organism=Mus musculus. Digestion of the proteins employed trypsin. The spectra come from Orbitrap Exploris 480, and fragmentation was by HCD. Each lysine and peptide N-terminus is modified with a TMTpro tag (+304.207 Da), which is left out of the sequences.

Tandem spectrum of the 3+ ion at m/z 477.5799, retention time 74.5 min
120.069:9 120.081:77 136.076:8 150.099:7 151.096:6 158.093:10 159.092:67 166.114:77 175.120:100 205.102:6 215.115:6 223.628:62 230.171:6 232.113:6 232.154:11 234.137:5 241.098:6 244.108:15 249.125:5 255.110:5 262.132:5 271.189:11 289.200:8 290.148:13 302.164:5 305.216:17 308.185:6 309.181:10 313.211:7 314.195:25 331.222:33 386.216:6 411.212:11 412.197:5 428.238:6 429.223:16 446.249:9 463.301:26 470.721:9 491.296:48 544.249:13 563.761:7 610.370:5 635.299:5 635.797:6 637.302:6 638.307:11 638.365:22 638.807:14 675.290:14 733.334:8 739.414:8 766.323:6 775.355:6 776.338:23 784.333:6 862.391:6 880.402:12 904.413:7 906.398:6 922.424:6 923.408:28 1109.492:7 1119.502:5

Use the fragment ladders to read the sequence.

A neutral mass of 1429.718 Da follows from the precursor at m/z 477.5799 with charge 3+.

In the y series, reading runs from the C-terminus and begins at water plus a proton (19.018):
y1 175.120: +156.102 = R
y2 331.222: +156.102 = R
y3 446.249: +115.027 = D
Intact peptide (MH+) less the final y ion: 984.48 = a gap that this step does not resolve

Starting from a proton (1.007), the b series reads from the N-terminus:
b1 491.296: +490.289 = W with the terminal +304.21
b2 638.365: +147.069 = F
b3 739.414: +101.049 = T

b 739.414 plus y 446.249 differs from the neutral mass plus two protons by 246.07 = possibly D + M

Partial sequence: WFT[gap 246.07]DRR.

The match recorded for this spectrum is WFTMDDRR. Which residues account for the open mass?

MD accounts for the 246.07 gap (calc. 246.067).
Whole peptide: calculated 1429.710 Da, measured 1429.718.

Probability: 0.99
Marked peaks: 120.081 immonium F; 158.093 y1-NH3; 159.092 immonium W; 166.114 y2²⁺; 175.120 y1; 215.115 y3-NH3²⁺; 223.628 y3²⁺; 249.125 internal FT; 305.216 cleaved tag; 313.211 y2-H2O; 314.195 y2-NH3; 331.222 y2; 428.238 y3-H2O; 429.223 y3-NH3; 446.249 y3; 463.301 a1; 470.721 y7²⁺; 491.296 b1; 544.249 y4-NH3; 610.370 a2; 638.365 b2; 675.290 y5-NH3; 739.414 b3; 775.355 y6-H2O; 776.338 y6-NH3; 922.424 y7-H2O; 923.408 y7-NH3